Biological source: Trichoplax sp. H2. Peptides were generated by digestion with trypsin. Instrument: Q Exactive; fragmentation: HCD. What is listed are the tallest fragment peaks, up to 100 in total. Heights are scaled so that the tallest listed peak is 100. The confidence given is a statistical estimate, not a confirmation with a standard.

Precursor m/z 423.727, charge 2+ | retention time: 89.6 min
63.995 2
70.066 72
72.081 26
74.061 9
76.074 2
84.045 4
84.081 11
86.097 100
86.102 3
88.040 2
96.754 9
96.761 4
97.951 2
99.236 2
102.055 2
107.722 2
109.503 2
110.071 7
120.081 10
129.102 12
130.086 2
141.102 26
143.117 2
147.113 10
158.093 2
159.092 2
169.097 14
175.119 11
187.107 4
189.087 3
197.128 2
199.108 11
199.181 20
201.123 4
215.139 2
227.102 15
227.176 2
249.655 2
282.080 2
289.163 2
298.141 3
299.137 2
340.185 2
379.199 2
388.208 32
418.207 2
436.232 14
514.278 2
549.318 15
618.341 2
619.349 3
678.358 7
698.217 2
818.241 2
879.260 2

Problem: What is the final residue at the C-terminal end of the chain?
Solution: Arginine [R].

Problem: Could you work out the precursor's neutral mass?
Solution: From (m/z − 1.00728) × 2 we get 845.439 Da.

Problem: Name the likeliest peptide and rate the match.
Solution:
#1 APEIFNR | 0.99

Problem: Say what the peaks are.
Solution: 86.097 is imm. L/I | 70.066 is imm. P | 388.208 is y6^2 | 141.102 is a2 | 549.318 is y4 | 227.102 is internal-PE | 169.097 is b2 | 436.232 is y3 | 199.108 is internal-PE-CO | 175.119 is y1 | 120.081 is imm. F | 678.358 is y5 | 84.045 is imm. E-H2O | 298.141 is b3 | 102.055 is imm. E | 158.093 is y1-NH3 | 289.163 is y2 | 340.185 is internal-PEI | 379.199 is y6-H2O^2

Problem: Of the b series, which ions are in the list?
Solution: b2 and b3.

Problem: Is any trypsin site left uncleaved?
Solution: Zero missed sites.

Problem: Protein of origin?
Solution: Coatomer subunit epsilon (TRIADDRAFT_37307, B3RR57, Trichoplax adhaerens), residues 256 to 262.

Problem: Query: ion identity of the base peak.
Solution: For m/z 86.097, the assignment is imm. L/I: the immonium ion of leucine or isoleucine.